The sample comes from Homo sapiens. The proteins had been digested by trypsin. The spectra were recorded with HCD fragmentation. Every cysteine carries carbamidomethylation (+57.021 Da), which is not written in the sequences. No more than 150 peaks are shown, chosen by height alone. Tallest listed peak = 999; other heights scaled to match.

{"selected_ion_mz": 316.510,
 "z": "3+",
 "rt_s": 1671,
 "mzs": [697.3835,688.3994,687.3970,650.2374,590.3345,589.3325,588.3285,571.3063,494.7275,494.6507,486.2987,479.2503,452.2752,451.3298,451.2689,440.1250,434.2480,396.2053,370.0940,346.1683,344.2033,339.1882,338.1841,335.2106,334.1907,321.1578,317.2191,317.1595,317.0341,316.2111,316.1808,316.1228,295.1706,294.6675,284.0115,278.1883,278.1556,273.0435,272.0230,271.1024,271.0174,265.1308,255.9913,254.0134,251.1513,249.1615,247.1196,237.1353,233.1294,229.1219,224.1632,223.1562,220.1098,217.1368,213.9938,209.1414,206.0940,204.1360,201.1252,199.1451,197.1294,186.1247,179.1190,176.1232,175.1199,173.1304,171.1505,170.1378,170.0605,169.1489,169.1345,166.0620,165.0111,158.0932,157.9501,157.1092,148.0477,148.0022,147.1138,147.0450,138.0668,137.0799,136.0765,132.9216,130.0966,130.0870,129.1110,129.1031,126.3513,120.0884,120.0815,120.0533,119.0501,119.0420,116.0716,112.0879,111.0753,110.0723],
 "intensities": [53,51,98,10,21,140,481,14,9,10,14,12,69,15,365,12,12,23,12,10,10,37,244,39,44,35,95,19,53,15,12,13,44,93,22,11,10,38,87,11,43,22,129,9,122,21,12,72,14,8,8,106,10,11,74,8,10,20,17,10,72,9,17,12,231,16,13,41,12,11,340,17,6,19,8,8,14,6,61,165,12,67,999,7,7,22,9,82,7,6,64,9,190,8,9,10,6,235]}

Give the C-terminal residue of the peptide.
Arginine, R.

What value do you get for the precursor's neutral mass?
Take the m/z, subtract 1.00728, multiply what remains by 3, and you get 946.508 Da.

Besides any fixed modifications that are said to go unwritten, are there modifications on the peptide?
The answer is no.

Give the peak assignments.
175.12 y1
338.18 y2
451.27 y3
588.33 y4
294.67 y4^2
687.40 y5
344.20 y5^2
157.11 y1-18
158.09 y1-17
321.16 y2-17
571.31 y4-17
233.13 a2
169.13 PV-28 internal
197.13 PV internal
209.14 VH-28 internal
223.16 HI-28 internal
237.14 VH internal
251.15 HI internal
334.19 PVH internal
110.07 immonium H
112.09 immonium R-17
136.08 immonium Y
111.08 immonium H iso1
137.08 immonium Y iso1
170.14 PV-28 internal iso1
176.12 y1 iso1
295.17 y4^2 iso1
339.19 y2 iso1
452.28 y3 iso1
589.33 y4 iso1
590.33 y4 iso2
688.40 y5 iso1

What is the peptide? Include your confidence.
YPVHIYR [0.99]